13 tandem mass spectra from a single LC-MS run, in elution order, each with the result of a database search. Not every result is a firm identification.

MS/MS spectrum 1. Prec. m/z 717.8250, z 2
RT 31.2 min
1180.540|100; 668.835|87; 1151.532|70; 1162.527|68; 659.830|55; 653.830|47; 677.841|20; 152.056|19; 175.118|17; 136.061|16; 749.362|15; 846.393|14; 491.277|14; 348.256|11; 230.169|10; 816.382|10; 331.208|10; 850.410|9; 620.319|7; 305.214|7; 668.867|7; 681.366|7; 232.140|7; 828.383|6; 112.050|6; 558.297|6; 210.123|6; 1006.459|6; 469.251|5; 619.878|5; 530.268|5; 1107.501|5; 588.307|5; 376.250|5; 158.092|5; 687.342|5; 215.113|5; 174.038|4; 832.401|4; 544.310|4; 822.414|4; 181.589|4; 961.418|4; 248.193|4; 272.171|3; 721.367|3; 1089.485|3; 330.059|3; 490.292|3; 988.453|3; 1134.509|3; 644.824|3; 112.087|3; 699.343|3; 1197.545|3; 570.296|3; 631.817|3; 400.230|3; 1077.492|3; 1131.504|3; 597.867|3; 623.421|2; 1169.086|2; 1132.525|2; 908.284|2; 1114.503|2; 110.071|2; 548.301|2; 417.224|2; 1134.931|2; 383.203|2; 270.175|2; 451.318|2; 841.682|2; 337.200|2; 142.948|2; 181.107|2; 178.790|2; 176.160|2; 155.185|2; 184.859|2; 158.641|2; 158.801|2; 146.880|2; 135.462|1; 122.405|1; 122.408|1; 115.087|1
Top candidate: [+304.2071]-ADEETSS[+79.9663]VGR - very likely, 85%; else [+304.2071]-ADEETS[+79.9663]SVGR - long shot, 10%
Localization is not certain.
Mods: a TMTpro tag on the N-terminus and phosphorylation on S7
Interpreted peaks (top candidate):
prec-H3PO4++	668.835
y1	175.118
b4	749.362
y8-H3PO4	846.393
b2	491.277
a1	348.256
y3	331.208
b5	850.410
b3	620.319
cleaved tag	305.214
y2	232.140
b7-H3PO4	1006.459
y6-H3PO4	588.307
b1	376.250
y1-NH3	158.092
y2-NH3	215.113
b5-H2O	832.401
a5	822.414
y9-H3PO4	961.418
a4	721.367
R-NH3 immonium	112.087
y4-H3PO4	400.230

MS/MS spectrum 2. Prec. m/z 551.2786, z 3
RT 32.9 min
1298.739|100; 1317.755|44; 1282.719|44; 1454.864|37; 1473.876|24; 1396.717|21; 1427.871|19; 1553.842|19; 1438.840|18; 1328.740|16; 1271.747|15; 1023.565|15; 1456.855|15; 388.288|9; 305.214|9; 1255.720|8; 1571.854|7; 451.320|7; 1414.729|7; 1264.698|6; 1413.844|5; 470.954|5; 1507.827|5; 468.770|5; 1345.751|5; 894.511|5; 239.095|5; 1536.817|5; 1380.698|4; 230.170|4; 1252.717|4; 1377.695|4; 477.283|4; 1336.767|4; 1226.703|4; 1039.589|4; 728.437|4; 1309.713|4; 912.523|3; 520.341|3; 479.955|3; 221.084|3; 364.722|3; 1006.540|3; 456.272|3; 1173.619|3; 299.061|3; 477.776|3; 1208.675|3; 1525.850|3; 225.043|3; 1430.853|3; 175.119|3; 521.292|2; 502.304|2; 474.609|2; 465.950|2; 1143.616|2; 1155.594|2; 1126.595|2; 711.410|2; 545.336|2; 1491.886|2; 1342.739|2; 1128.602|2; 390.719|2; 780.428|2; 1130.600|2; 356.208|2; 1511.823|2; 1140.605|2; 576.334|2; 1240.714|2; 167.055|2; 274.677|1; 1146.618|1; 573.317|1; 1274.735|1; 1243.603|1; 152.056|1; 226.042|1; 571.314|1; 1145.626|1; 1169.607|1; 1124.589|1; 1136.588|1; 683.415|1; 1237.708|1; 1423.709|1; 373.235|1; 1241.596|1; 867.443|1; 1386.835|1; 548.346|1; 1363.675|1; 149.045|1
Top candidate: [+304.2071]-SRYS[+79.9663]RS[+79.9663]K[+304.2071] - very likely, 90%
Mods: a TMTpro tag on the N-terminus, phosphorylation on S4, phosphorylation on S6 and a TMTpro tag on K7
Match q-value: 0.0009
Interpreted peaks:
cleaved tag	305.214
y1	451.320
b5-H3PO4++	468.770
y2-H3PO4	520.341
b3	711.410
b4-H3PO4++	390.719
b4-H3PO4	780.428
b3++	356.208
b2++	274.677
a3	683.415
b2	548.346

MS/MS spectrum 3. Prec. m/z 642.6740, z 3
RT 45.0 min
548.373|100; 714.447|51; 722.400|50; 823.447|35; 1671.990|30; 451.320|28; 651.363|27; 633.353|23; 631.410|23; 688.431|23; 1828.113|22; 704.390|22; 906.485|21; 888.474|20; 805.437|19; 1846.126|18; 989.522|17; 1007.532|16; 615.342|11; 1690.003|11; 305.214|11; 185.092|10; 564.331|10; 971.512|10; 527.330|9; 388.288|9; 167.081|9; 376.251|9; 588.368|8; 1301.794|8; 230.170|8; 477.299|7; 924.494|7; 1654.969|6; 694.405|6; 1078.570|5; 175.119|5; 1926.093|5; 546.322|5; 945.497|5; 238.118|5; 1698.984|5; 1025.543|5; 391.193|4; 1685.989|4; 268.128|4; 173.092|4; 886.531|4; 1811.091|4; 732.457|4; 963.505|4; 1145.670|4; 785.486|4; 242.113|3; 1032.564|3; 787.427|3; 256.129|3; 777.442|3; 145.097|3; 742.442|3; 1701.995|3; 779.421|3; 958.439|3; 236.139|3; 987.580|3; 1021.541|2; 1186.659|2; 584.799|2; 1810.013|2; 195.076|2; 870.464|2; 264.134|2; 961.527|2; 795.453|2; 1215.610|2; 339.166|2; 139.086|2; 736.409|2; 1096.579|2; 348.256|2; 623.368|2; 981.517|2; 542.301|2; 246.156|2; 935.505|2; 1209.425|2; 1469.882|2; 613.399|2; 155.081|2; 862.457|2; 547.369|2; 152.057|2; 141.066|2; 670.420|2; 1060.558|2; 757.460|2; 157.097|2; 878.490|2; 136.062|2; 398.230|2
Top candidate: [+304.2071]-ATSSATTTATT[+79.9663]PK[+304.2071] - very likely, 95%
Mods: a TMTpro tag on the N-terminus, phosphorylation on T11 and a TMTpro tag on K13
Interpreted peaks:
y2	548.373
b5	722.400
b6	823.447
y1	451.320
b4	651.363
b4-H2O	633.353
y3-H3PO4	631.410
b5-H2O	704.390
b7-H2O	906.485
b6-H2O	805.437
b8-H2O	1007.532
cleaved tag	305.214
b3	564.331
b1	376.251
b2	477.299
b7	924.494
a5	694.405
b9-H2O	1078.570
b3-H2O	546.322
b8	1025.543
internal-AT	173.092
y4-H3PO4	732.457
prec++	963.505
internal-AT-CO	145.097
a6	795.453
b9	1096.579
a1	348.256
a4	623.368
internal-AT-H2O	155.081

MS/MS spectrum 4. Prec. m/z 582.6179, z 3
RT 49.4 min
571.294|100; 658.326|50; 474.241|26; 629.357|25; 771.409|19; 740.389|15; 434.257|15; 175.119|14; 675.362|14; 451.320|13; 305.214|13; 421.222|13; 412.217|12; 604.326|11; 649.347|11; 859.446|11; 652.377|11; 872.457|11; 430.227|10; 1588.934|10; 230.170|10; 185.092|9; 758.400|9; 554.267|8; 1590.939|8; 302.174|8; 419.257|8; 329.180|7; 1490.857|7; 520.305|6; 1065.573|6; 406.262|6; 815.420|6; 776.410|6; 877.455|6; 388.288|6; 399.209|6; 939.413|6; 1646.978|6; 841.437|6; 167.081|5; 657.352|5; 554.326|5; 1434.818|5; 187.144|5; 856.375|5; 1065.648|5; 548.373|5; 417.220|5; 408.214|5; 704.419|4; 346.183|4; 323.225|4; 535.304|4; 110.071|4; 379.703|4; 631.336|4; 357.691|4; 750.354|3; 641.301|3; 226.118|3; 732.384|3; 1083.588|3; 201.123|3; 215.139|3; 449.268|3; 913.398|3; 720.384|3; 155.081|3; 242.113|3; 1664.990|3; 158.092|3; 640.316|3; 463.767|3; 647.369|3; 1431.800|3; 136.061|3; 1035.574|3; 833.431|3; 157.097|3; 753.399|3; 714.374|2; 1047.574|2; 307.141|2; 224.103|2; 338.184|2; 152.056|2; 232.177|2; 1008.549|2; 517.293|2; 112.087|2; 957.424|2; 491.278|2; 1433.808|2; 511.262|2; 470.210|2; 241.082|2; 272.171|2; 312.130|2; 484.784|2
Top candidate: [+304.2071]-ETS[+79.9663]ATTLSPGAGNR - very likely, 95%
Mods: a TMTpro tag on the N-terminus and phosphorylation on S3
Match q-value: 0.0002
Interpreted peaks:
y6	571.294
y7	658.326
y5	474.241
y8	771.409
b1	434.257
y1	175.119
b4-H3PO4	675.362
cleaved tag	305.214
b3-H3PO4	604.326
y9	872.457
internal-SP	185.092
y6-NH3	554.267
a1	406.262
b5-H3PO4	776.410
b6-H3PO4	877.455
y4-H2O	399.209
internal-SP-H2O	167.081
internal-TL-CO	187.144
b5-H2O	856.375
y4	417.220
y3	346.183
b2	535.304
y7-NH3	641.301
internal-PGA	226.118
internal-LS	201.123
internal-TL	215.139
internal-PG	155.081
internal-SPG	242.113
y1-NH3	158.092
y7-H2O	640.316
internal-SP-CO	157.097
y8-H2O	753.399
internal-SPG-H2O	224.103
b2-H2O	517.293
R-NH3 immonium	112.087
b6-H2O	957.424

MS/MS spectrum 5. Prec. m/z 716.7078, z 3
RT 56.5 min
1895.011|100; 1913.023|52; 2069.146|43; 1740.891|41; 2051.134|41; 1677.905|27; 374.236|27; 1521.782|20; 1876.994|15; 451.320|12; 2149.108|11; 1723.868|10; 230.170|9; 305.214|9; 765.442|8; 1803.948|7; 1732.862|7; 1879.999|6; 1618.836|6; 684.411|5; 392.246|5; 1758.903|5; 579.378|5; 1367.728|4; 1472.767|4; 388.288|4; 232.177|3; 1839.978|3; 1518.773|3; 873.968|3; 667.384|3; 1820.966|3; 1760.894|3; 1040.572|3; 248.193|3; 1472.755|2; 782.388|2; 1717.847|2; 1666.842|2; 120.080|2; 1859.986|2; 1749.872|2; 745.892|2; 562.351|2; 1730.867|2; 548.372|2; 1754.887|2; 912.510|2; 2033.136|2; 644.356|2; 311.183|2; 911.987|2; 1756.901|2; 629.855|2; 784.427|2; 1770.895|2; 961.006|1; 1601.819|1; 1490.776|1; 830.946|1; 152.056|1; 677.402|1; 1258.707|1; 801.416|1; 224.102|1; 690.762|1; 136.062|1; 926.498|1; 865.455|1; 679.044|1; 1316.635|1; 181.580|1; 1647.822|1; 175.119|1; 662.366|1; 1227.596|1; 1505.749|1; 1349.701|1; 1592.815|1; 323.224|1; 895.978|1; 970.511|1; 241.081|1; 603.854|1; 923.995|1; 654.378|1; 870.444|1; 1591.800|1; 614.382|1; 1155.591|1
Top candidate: [+304.2071]-S[+79.9663]PGRPTQGAFGEQK[+304.2071] - very likely, 90%
Mods: a TMTpro tag on the N-terminus, phosphorylation on S1 and a TMTpro tag on K14
Interpreted peaks:
y1	451.320
cleaved tag	305.214
y4	765.442
b4-H3PO4	684.411
y2	579.378
y7	1040.572
b4	782.388
F immonium	120.080
y2-NH3	562.351
y5	912.510
y10-NH3	1349.701

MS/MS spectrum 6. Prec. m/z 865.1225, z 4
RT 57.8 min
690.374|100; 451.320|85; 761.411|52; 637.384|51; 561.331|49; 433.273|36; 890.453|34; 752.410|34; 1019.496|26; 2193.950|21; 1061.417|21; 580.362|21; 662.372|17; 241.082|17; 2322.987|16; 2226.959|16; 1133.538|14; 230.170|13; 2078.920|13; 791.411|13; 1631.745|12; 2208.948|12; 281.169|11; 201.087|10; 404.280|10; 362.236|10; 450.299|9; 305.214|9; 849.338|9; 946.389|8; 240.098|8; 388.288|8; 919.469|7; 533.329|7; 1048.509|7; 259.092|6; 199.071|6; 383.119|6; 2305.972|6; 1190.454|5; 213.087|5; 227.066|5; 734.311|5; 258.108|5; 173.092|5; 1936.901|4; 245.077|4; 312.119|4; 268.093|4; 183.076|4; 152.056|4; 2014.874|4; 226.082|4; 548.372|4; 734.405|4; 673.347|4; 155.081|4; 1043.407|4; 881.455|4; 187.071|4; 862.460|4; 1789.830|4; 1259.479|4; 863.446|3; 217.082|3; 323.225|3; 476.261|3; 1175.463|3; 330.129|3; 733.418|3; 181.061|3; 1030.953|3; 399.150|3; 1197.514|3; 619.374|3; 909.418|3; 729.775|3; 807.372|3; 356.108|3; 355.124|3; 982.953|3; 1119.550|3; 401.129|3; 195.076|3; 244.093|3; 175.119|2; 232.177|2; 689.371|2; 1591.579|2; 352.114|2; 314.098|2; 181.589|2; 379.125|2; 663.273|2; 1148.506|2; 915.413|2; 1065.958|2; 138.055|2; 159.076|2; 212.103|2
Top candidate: [+304.2071]-GAQEAEENPDADREFDDESS[+79.9663]EDGEK[+304.2071] - toss-up, 50%; else [+304.2071]-GAQEAEENPDADREFDDES[+79.9663]SEDGEK[+304.2071] - toss-up, 45%
Localization is not certain.
Interpreted peaks (top candidate):
b4	690.374
y1	451.320
b5	761.411
y3	637.384
b3	561.331
b2	433.273
b6	890.453
y4	752.410
b7	1019.496
b17	2193.950
y2	580.362
internal-EE-H2O	241.082
b18	2322.987
y17-H3PO4	2226.959
b8	1133.538
b16	2078.920
internal-EA	201.087
b1	362.236
cleaved tag	305.214
internal-QE-H2O	240.098
internal-EE	259.092
internal-ES-H2O	199.071
b18-NH3	2305.972
internal-PD	213.087
internal-DE-H2O	227.066
internal-QE	258.108
internal-EA-CO	173.092
internal-DE	245.077
internal-EAE-H2O	312.119
internal-EA-H2O	183.076
y15-H3PO4	2014.874
internal-EN-H2O	226.082
y4-H2O	734.405
b4-NH3	673.347
y5	881.455
internal-DA	187.071
a6	862.460
y5-H2O	863.446
internal-ES	217.082
internal-EAE	330.129
a5	733.418
b16-H2O++	1030.953
internal-PDAD	399.150
y3-H2O	619.374
internal-EN	244.093
internal-DA-CO	159.076
internal-NP	212.103

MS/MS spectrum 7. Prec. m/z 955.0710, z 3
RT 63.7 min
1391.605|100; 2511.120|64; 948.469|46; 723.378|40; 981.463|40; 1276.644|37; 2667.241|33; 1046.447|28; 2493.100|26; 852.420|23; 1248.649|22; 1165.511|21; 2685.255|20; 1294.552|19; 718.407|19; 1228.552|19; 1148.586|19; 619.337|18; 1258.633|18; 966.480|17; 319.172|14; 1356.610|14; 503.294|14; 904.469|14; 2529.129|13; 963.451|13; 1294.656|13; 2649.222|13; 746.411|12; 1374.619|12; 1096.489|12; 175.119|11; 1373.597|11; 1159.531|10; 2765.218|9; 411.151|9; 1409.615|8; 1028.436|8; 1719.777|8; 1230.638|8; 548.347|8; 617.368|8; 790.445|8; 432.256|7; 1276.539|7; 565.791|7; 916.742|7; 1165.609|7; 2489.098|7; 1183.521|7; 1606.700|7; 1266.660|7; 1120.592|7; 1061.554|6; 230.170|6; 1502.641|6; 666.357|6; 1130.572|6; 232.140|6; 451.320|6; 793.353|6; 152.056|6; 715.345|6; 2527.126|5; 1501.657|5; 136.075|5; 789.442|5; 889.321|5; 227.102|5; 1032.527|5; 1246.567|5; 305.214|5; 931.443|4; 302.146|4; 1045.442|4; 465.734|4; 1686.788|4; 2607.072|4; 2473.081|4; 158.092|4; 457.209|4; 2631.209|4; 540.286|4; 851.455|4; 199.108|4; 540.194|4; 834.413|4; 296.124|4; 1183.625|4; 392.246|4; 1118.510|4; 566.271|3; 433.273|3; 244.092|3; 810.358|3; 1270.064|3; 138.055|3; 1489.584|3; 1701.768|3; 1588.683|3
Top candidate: [+304.2071]-SRS[+79.9663]ESDLSQPES[+79.9663]DEEGYALSGR - near certain, 98%
Mods: a TMTpro tag on the N-terminus, phosphorylation on S3 and phosphorylation on S12
Interpreted peaks:
y13-H3PO4	1391.605
b6-H3PO4	948.469
y7	723.378
y9	981.463
b9-H3PO4	1276.644
b6	1046.447
y8	852.420
y11-H3PO4	1165.511
y12-H3PO4	1294.552
b8-H2O	1228.552
b8-H3PO4	1148.586
y3	319.172
b9-H2O	1356.610
y5	503.294
y9-H2O	963.451
b4-H3PO4	746.411
b9	1374.619
y10	1096.489
y1	175.119
b7	1159.531
b6-H2O	1028.436
y16-H3PO4	1719.777
b2	548.347
b3-H3PO4	617.368
y4	432.256
y15-H3PO4	1606.700
b7-H3PO4	1061.554
y6	666.357
y2	232.140
b3	715.345
Y immonium	136.075
internal-PE	227.102
b8	1246.567
cleaved tag	305.214
y3-NH3	302.146
y1-NH3	158.092
b5-H2O++	457.209
internal-PE-CO	199.108
y8-H2O	834.413
b1	392.246
y13	1489.584

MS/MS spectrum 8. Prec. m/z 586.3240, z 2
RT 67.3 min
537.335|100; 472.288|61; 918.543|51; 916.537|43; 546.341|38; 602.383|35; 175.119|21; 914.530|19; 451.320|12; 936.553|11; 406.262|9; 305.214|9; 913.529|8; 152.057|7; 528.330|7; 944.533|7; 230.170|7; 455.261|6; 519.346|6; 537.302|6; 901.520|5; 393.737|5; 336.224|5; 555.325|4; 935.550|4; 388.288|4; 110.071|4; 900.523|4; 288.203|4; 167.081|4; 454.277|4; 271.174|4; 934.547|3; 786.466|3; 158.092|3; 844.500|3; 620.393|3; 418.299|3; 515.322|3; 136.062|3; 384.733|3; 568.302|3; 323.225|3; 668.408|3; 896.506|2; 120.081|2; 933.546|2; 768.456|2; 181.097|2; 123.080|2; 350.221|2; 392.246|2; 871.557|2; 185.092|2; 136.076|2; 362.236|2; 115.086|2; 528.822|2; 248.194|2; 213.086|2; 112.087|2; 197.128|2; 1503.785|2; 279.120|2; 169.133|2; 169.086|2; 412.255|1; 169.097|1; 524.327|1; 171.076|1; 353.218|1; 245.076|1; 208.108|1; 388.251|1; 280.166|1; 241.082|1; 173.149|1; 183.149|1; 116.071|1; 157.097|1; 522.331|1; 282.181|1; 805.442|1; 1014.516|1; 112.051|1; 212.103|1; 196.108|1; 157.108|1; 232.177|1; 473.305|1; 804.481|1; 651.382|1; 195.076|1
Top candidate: [+304.2071]-TLT[+79.9663]PSLR - near certain, 99%
Mods: a TMTpro tag on the N-terminus and phosphorylation on T3
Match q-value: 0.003
Interpreted peaks:
prec-H3PO4++	537.335
y4	472.288
b3-H3PO4	602.383
y1	175.119
b1	406.262
cleaved tag	305.214
y4-NH3	455.261
b2	519.346
y5-H3PO4	555.325
y2	288.203
internal-PS-H2O	167.081
y4-H2O	454.277
y2-NH3	271.174
b5-H3PO4	786.466
y1-NH3	158.092
y6-H3PO4	668.408
internal-PS	185.092
R-NH3 immonium	112.087
internal-PS-CO	157.097
y1-H2O	157.108

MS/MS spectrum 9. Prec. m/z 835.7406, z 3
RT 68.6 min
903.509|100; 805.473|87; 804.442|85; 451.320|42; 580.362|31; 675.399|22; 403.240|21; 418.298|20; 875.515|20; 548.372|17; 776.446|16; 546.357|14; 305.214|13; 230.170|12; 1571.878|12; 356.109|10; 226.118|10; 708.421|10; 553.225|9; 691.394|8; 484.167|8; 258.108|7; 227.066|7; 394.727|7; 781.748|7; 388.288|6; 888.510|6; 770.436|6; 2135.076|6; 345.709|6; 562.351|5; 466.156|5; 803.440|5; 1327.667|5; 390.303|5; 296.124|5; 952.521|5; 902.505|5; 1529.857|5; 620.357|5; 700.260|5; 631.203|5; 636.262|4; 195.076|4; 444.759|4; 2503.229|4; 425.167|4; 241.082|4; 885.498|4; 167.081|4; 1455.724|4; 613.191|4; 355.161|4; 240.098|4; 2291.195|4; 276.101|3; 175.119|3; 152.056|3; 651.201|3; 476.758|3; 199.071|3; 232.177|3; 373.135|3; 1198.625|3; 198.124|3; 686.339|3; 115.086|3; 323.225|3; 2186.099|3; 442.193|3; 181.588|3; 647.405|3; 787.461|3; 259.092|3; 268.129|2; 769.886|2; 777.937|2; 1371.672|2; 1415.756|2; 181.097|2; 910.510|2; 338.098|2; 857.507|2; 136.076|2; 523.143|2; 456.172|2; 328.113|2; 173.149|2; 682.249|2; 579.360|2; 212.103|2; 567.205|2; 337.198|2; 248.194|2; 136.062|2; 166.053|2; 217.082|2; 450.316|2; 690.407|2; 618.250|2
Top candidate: [+304.2071]-LQEEVPS[+79.9663]EEQM[+15.9949]PQEK[+304.2071] - near certain, 99%
Mods: a TMTpro tag on the N-terminus, phosphorylation on S7, oxidation on M11 and a TMTpro tag on K15
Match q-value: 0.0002
Interpreted peaks:
b5	903.509
y4	805.473
b4	804.442
y1	451.320
y2	580.362
b3	675.399
y4++	403.240
b1	418.298
a5	875.515
a4	776.446
b2	546.357
cleaved tag	305.214
internal-PQ	226.118
y3	708.421
y3-NH3	691.394
internal-QE	258.108
y4-NH3++	394.727
y5-CH4SO	888.510
y3-H2O++	345.709
y2-H2O	562.351
b9-H3PO4	1327.667
a1	390.303
y5-CH4SO++	444.759
internal-EE-H2O	241.082
b5-H2O	885.498
b10-H3PO4	1455.724
internal-PQE	355.161
internal-QE-H2O	240.098
internal-QM[+15.9949]	276.101
internal-PS[+79.9663]EEQ	651.201
y5++	476.758
b8-H3PO4	1198.625
internal-PQ-CO	198.124
a3	647.405
y4-H2O	787.461
internal-EE	259.092
internal-PS[+79.9663]EE	523.143
y3-H2O	690.407

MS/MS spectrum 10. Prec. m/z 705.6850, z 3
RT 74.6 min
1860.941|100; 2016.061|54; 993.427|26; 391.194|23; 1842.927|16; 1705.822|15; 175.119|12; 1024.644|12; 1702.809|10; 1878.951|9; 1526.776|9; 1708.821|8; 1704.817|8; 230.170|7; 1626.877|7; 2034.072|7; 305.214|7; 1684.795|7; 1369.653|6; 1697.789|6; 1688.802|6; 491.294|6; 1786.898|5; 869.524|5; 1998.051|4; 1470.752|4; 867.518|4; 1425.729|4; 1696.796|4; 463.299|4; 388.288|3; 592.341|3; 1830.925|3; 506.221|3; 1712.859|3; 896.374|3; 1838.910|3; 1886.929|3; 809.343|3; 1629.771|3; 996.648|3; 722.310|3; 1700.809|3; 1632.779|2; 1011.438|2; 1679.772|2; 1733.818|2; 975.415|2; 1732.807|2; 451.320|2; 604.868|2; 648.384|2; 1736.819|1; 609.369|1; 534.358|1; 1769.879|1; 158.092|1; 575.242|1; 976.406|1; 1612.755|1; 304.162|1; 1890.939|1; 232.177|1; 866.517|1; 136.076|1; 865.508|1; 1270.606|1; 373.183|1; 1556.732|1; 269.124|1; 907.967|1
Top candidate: [+304.2071]-WTK[+304.2071]PSSFS[+79.9663]DSER - near certain, 98%
Mods: a TMTpro tag on the N-terminus, a TMTpro tag on K3 and phosphorylation on S8
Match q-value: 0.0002
Interpreted peaks:
y9-H3PO4	993.427
y3	391.194
y1	175.119
b3	1024.644
y11-H3PO4	1526.776
b9-H3PO4	1626.877
cleaved tag	305.214
b1	491.294
y10-H3PO4	1425.729
a1	463.299
b2	592.341
y4	506.221
y8-H3PO4	896.374
y7-H3PO4	809.343
a3	996.648
y6-H3PO4	722.310
b5++	604.868
b6++	648.384
y1-NH3	158.092
y5-H3PO4	575.242
y2	304.162
y3-H2O	373.183

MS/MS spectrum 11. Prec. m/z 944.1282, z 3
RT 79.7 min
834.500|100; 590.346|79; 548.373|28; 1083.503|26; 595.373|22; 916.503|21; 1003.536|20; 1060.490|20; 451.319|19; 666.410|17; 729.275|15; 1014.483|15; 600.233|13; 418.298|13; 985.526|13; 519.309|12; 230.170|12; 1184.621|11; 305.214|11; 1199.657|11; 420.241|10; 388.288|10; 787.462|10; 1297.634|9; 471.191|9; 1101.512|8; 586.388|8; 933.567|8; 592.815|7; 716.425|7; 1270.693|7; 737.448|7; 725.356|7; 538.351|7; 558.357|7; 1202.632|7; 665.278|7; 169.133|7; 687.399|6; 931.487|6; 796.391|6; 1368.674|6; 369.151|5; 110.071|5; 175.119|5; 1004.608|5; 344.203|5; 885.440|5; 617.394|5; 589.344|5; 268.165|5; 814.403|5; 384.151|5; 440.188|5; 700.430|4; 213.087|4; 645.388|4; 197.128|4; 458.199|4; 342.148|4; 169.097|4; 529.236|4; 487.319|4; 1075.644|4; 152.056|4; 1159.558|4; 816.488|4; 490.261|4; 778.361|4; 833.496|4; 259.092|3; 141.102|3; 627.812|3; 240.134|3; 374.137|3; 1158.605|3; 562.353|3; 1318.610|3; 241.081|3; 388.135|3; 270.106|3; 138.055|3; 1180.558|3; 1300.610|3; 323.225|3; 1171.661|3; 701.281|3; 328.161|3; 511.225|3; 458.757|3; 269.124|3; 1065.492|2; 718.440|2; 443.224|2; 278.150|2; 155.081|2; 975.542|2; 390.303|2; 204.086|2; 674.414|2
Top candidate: [+304.2071]-DVAPPM[+15.9949]EEEIVPGNDTTS[+79.9663]PK[+304.2071] - very likely, 90%; else [+304.2071]-DVAPPM[+15.9949]EEEIVPGNDTT[+79.9663]SPK[+304.2071] - long shot, 5%
Localization is not certain.
Mods: a TMTpro tag on the N-terminus, oxidation on M6, phosphorylation on S18 and a TMTpro tag on K20
Interpreted peaks (top candidate):
b3	590.346
y2	548.373
y1	451.319
internal-PPM[+15.9949]EEE	729.275
y6-H2O	1014.483
internal-PPM[+15.9949]EE	600.233
b2	519.309
cleaved tag	305.214
b1	420.241
internal-PPM[+15.9949]E	471.191
y9-H3PO4	1202.632
b4	687.399
b6	931.487
y3-H3PO4	617.394
internal-VAP	268.165
internal-PGND	384.151
internal-PPM[+15.9949]	342.148
internal-PM[+15.9949]E	374.137
a3	562.353
b9	1318.610
internal-EEE	388.135
y9	1300.610
internal-PGN	269.124
y4-H3PO4	718.440

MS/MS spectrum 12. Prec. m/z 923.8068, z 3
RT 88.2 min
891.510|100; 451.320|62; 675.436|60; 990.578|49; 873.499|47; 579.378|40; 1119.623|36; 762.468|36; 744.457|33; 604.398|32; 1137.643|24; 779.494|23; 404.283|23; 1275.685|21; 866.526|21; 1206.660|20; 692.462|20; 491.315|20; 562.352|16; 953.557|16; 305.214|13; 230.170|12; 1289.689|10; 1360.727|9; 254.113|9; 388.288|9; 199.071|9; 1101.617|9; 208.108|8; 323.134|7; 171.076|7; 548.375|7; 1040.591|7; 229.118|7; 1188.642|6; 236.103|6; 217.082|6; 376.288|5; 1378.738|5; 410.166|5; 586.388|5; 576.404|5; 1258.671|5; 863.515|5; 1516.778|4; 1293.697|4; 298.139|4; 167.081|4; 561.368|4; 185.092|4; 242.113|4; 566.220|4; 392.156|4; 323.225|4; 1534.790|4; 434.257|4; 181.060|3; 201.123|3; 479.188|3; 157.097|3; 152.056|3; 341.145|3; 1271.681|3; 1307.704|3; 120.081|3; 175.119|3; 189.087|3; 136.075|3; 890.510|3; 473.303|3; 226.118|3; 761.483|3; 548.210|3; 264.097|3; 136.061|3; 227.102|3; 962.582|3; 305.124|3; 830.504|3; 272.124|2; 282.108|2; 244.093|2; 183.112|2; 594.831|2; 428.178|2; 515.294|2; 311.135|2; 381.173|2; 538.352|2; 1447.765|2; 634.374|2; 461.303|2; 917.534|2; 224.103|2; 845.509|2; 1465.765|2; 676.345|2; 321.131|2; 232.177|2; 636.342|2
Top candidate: [+304.2071]-VSIASEVESTASS[+79.9663]PSSSSLQK[+304.2071] - very likely, 95%
Mods: a TMTpro tag on the N-terminus, phosphorylation on S13 and a TMTpro tag on K21
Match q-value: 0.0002
Interpreted peaks:
b6	891.510
y1	451.320
b4	675.436
b7	990.578
b6-H2O	873.499
y2	579.378
b8	1119.623
b5	762.468
b5-H2O	744.457
b3	604.398
y8	1137.643
y4	779.494
b1	404.283
y5	866.526
b9	1206.660
y3	692.462
b2	491.315
y2-NH3	562.352
y6	953.557
cleaved tag	305.214
b10-H2O	1289.689
b11-H2O	1360.727
internal-PSS-H2O	254.113
internal-SE-H2O	199.071
b8-H2O	1101.617
internal-ST-H2O	171.076
y7	1040.591
internal-EV	229.118
b9-H2O	1188.642
internal-SE	217.082
a1	376.288
b11	1378.738
b3-H2O	586.388
a3	576.404
a6	863.515
y10-H3PO4	1293.697
internal-PS-H2O	167.081
y2-H2O	561.368
internal-PS	185.092
b13-H3PO4	1534.790
internal-SI	201.123
internal-PS-CO	157.097
b10	1307.704
internal-ST	189.087
b2-H2O	473.303
y4-H2O	761.483
a7	962.582
internal-PSS	272.124
internal-SI-H2O	183.112
b12-H2O	1447.765
b12	1465.765

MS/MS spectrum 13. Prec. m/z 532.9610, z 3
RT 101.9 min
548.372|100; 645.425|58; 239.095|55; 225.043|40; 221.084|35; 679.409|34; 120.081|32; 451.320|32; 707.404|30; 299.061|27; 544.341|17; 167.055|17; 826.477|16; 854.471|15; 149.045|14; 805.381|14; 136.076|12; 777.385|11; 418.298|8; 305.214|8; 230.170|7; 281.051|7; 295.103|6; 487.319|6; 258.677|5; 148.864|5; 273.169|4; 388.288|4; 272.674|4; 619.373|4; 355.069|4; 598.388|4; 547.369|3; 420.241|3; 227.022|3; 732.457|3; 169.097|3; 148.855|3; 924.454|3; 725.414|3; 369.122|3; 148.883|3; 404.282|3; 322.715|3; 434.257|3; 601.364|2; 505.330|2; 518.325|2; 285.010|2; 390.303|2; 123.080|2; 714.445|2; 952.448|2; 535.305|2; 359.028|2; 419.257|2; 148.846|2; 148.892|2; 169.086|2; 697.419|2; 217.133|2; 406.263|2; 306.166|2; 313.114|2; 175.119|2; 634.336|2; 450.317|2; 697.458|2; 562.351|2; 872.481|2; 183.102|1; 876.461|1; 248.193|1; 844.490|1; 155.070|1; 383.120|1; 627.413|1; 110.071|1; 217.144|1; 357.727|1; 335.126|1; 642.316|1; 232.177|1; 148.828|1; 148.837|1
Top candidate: [+304.2071]-LS[+79.9663]GYFPPK[+304.2071] - near certain, 99%
Mods: a TMTpro tag on the N-terminus, phosphorylation on S2 and a TMTpro tag on K8
Interpreted peaks:
y2	548.372
y3	645.425
F immonium	120.081
y1	451.320
b4-H3PO4	707.404
b3-H3PO4	544.341
b5-H3PO4	854.471
b4	805.381
Y immonium	136.076
a4	777.385
b1	418.298
cleaved tag	305.214
b2-H3PO4	487.319
a5	924.454
a1	390.303
b5	952.448
y3-H2O	627.413
b3	642.316

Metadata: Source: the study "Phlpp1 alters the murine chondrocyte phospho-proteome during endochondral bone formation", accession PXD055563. This sample is of Mus musculus origin. The sample: material: chondrocytes; extract: phosphopeptide enriched (Fe-NTA); fraction: 09. The protease used was trypsin. Which instrument? Orbitrap Fusion Lumos.